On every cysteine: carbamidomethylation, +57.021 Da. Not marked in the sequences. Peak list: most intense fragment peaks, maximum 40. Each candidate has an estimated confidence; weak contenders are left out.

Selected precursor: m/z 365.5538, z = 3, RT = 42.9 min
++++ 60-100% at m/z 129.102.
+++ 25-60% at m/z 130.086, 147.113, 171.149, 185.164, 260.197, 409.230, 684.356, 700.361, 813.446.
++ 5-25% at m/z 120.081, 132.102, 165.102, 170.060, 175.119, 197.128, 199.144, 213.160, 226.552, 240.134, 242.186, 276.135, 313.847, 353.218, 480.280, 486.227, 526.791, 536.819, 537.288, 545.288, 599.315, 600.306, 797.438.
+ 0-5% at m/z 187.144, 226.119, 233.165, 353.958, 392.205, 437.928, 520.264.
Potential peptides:
1. VVVIFQPHR	99%
Mods: none
Calculated mass: 1093.6396 Da
Intensity explained: 29%
Backbone bonds with an ion: 6 of 8
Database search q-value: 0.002
From protein: UDP-N-acetylmuramate--L-alanine ligase (Ferpe_1897, H9UEK3)
Taxon: Fervidobacterium pennivorans
Precursor neutral mass: 1093.640 Da
Fragment annotation:
120.081 → imm F
171.149 → a(2)
175.119 → y(1)
199.144 → b(2)
392.205 → y(3)-17
409.230 → y(3)
520.264 → y(4)-17
537.288 → y(4)
684.356 → y(5)
797.438 → y(6)

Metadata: The sample was prepared from Fervidobacterium pennivorans DSM 9078. Conditions of this sample: strain: DSM 9078; genome: CP003260. Enzymatic digestion was performed using trypsin. These spectra were measured on Orbitrap Exploris 480.